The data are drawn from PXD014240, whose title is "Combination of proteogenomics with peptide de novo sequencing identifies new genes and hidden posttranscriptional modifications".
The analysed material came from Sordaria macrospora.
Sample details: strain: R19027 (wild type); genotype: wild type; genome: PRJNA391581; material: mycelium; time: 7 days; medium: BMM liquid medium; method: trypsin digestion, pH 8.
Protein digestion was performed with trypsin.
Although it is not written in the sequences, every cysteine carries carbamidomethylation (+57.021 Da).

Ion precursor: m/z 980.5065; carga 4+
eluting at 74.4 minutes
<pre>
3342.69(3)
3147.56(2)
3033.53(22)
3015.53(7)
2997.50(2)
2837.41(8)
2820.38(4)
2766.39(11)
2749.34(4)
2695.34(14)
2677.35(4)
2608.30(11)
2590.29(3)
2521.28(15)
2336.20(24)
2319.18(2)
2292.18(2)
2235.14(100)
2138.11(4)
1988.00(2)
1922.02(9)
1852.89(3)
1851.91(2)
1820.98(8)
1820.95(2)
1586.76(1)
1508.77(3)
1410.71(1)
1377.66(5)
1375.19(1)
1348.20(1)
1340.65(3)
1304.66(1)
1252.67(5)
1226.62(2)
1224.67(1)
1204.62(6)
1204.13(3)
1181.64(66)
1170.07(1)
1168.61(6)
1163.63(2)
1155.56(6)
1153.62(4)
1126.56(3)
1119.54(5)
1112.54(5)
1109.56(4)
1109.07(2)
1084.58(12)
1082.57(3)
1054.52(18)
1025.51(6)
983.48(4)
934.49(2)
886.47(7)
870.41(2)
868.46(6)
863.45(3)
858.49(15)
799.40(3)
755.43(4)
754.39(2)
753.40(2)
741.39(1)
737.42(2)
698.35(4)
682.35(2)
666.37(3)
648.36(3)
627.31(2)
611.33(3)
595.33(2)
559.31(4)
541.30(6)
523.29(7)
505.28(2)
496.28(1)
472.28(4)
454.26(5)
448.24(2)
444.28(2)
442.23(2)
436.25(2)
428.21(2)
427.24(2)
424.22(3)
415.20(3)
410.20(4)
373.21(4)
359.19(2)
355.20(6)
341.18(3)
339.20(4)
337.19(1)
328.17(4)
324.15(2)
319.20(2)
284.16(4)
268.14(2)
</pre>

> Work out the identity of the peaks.
mz,ion
319.20,y3 +ATK
448.24,y4 +E
648.36,y6 +SL
858.49,y8 +PL
1084.58,y10 +PE
1181.64,y11 +P
1252.67,y12 +A
1820.98,y17
1922.02,y18 +T
2138.11,y20 +SE
2235.14,y21 +P
2336.20,y22 +T
1168.61,y22++
1204.13,y23++ +A
2521.28,y24 +N
2608.30,y25 +S
1304.66,y25++
2695.34,y26 +S
2766.39,y27 +A
2837.41,y28 +A
3033.53,y30 +PV
359.19,b4
472.28,b5 +L
559.31,b6 +S
755.43,b8 +PV
886.47,b9 +M
1082.57,b11 +PV
1153.62,b12 +A
1224.67,b13 +A
1163.63,y11-H2O
1109.07,y21-H2O++
1109.56,y21-NH3++
2319.18,y22-NH3
2590.29,y25-H2O
2677.35,y26-H2O
2749.34,y27-NH3
1375.19,y27-NH3++
2820.38,y28-NH3
1410.71,y28-NH3++
3015.53,y30-H2O
1508.77,y30-NH3++
3147.56,y31-NH3
3342.69,y33-H2O
341.18,b4-H2O
454.26,b5-H2O
541.30,b6-H2O
737.42,b8-H2O
868.46,b9-H2O
1851.91,b20-NH3
444.28,a5
284.16,int. SPV
324.15,int. PPE
328.17,int. PVM
339.20,int. PVAA
373.21,int. SATL
415.20,int. SPVM
595.33,int. PVMPVA

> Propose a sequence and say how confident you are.
* VSATLSPVMPVAASSNATPSETPSRDIAPPEPLSLEATK - secure